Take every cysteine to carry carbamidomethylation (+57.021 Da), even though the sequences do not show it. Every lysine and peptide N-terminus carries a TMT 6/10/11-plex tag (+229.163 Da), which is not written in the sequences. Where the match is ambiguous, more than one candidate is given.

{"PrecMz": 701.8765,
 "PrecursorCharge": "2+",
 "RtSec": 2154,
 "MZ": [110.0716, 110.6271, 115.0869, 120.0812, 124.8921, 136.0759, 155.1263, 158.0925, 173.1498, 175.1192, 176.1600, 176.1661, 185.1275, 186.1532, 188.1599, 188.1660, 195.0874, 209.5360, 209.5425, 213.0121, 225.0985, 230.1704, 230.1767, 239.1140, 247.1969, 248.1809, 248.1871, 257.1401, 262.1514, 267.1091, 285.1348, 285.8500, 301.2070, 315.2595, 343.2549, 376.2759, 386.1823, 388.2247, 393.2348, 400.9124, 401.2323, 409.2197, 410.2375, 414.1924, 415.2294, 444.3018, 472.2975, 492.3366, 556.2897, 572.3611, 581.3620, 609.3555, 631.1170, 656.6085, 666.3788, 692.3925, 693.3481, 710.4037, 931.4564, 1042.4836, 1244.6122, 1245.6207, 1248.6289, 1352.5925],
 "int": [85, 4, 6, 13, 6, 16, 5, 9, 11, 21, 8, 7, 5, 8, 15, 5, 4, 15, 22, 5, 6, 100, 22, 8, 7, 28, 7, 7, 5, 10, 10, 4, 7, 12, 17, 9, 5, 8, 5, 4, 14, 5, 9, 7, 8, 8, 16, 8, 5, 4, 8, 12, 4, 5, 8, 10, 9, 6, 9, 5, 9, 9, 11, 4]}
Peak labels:
m/z 230.1704: tag ion
m/z 110.0716: imm. H
m/z 175.1192: y1
m/z 343.2549: b1
m/z 472.2975: b2
m/z 120.0812: imm. F
m/z 609.3555: b3
m/z 315.2595: a1
m/z 692.3925: b4-H2O
m/z 693.3481: y5
m/z 931.4564: y7
m/z 158.0925: y1-NH3
m/z 581.3620: a3
m/z 444.3018: a2
m/z 415.2294: b5-H2O++
m/z 710.4037: b4
m/z 409.2197: y3
m/z 1042.4836: y8-H2O
m/z 386.1823: int THF
m/z 556.2897: y4
m/z 262.1514: y2
Best candidate: LEHTHFFSR
P(correct): 99%
Also possible: none in contention
Elemental formula: C62[13C]4H96N17[15N]O16
Mass error: +2.0 ppm
Explained intensity: 49%
Bond coverage: 8 of 8
Source protein: Ester hydrolase C11orf54 (C11orf54, Q9H0W9)
Protein positions: 264-272
Species: Homo sapiens

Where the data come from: Sample: Homo sapiens. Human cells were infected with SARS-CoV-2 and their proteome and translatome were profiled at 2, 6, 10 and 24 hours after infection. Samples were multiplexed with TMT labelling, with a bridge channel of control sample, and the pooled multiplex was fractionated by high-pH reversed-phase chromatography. Conditions of this sample: run type: fraction series; material: cells; fraction: 8. The peptides come from proteins digested with trypsin. MS2 spectra: HCD, acquired on Q Exactive HF.